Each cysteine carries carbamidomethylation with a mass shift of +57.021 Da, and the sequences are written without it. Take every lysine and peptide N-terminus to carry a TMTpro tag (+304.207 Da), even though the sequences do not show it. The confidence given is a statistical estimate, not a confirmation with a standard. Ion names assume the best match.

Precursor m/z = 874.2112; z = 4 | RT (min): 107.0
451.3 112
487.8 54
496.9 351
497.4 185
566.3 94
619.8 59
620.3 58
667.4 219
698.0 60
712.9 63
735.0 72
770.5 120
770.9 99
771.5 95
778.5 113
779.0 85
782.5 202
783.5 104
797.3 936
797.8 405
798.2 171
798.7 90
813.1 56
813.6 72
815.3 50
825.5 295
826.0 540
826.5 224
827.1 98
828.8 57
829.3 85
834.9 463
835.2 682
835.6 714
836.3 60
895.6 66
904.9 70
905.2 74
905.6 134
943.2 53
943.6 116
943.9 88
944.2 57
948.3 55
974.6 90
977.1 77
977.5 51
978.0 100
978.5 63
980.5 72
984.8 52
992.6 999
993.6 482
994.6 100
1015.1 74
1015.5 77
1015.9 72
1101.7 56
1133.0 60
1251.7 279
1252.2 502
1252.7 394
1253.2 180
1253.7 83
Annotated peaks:
- 451.3: y1 +K
- 566.3: y2 +D
- 667.4: y3 +T
- 782.5: y4 +D
- 895.6: y5 +L
- 992.6: y6 +P
- 496.9: y6²⁺
- 978.0: y15²⁺
- 1101.7: b7
- 619.8: b8²⁺ +H
- 712.9: b9²⁺ +W
- 770.5: b10²⁺ +D
- 797.3: b18³⁺
- 1251.7: b19²⁺ +L
- 835.2: b19³⁺
- 943.6: b22³⁺ +PLD
- 974.6: y6-H2O
- 783.5: y4 isotope
- 993.6: y6 isotope
Assignment: EALPSWLHWDPQSHTLEGLPLDTDK
Estimated confidence: 99%
Modified residues: only the fixed ones | Cleavages seen: 11 of 24 | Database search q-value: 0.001 | Order not fixed by the main ion series: E1-L7, P11-G18

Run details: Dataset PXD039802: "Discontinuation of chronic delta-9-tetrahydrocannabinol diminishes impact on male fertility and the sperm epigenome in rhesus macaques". Sample species: Macaca mulatta. Conditions of this sample: run type: fraction series; material: seminal fluid; mixed conditions: pre-THC, moderate THC, heavy THC and post-discontinuation samples plus pooled reference. Cleaved with trypsin. Instrument: Orbitrap Fusion. Fragment tolerance: 0.5 m/z.